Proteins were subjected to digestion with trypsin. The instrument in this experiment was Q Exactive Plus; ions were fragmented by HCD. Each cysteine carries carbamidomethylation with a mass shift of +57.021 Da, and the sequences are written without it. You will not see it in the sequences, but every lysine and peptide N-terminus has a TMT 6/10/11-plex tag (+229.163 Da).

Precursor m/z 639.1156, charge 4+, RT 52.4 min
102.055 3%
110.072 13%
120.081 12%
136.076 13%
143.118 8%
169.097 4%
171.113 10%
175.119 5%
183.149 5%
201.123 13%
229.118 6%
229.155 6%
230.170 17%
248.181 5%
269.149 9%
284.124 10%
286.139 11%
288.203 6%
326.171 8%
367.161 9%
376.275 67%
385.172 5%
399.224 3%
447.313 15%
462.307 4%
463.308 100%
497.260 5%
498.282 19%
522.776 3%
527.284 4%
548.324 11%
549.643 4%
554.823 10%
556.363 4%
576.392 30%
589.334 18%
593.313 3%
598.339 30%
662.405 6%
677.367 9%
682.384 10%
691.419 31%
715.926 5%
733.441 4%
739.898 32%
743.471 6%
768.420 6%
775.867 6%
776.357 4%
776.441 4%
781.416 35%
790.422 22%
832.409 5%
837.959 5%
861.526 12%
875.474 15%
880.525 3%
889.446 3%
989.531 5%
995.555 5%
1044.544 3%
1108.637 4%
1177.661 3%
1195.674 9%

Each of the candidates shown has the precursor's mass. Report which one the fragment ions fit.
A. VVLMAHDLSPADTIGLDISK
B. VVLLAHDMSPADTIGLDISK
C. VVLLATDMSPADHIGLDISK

A, that is, VVLMAHDLSPADTIGLDISK. b and y ion matches: 18 for A, 14 for B and 8 for C.

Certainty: confident, 99%
Peak annotations:
y1	376.275
y2	463.308
y3	576.392
y4	691.419
y6	861.526
b5	743.471
b6	880.525
b7	995.555
b7 2+	498.282
b8	1108.637
b8 2+	554.823
b9	1195.674
b9 2+	598.339
b11 2+	682.384
b12 2+	739.898
b13 2+	790.422
b15 2+	875.474
b17 2+	989.531
b9-H2O	1177.661
b9-H2O 2+	589.334
b13-H2O 2+	781.416
b14-H2O 2+	837.959
int IG-CO	143.118
int PA	169.097
int IG	171.113
int LS	201.123
int DL	229.118
int PAD	284.124
int GLD	286.139
int PADT	385.172
int IGLD	399.224
imm H	110.072
cleaved tag	230.170